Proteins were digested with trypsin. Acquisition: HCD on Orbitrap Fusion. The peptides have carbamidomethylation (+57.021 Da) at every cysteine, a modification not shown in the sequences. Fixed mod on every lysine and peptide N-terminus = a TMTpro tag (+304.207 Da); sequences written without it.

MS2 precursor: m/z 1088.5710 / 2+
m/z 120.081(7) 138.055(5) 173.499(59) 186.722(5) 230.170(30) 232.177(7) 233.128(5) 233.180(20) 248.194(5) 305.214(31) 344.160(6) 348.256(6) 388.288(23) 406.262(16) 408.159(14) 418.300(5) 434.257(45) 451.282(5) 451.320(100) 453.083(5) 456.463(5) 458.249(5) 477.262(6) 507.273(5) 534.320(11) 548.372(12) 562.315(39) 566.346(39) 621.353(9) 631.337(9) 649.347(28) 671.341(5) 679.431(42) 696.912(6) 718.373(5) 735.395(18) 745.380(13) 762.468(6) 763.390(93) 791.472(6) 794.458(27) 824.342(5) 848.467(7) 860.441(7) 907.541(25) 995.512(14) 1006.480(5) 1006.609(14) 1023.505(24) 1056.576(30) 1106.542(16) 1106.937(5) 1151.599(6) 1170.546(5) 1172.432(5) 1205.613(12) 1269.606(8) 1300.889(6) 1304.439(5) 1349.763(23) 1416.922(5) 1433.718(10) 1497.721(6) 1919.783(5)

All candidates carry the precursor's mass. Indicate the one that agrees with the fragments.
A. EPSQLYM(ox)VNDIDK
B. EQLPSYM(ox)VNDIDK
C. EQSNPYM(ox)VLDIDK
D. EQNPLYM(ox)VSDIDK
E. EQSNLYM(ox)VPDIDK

C (EQSNPYM(ox)VLDIDK).

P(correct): 0.99
Peak labels: 305.214 is whole tag, 406.262 is a1, 408.159 is internal-PYM(ox), 434.257 is b1, 451.320 is y1, 534.320 is a2, 562.315 is b2, 566.346 is y2, 621.353 is a3, 631.337 is b3-H2O, 649.347 is b3, 679.431 is y3, 735.395 is a4, 745.380 is b4-H2O, 763.390 is b4, 794.458 is y4, 860.441 is b5, 907.541 is y5, 995.512 is a6, 1006.480 is b6-NH3, 1006.609 is y6, 1023.505 is b6, 1056.576 is precursor-CH4SO^2+, 1106.542 is b7-CH4SO, 1170.546 is b7, 1205.613 is b8-CH4SO, 1269.606 is b8, 1349.763 is y9-CH4SO, 1433.718 is b10-CH4SO, 1497.721 is b10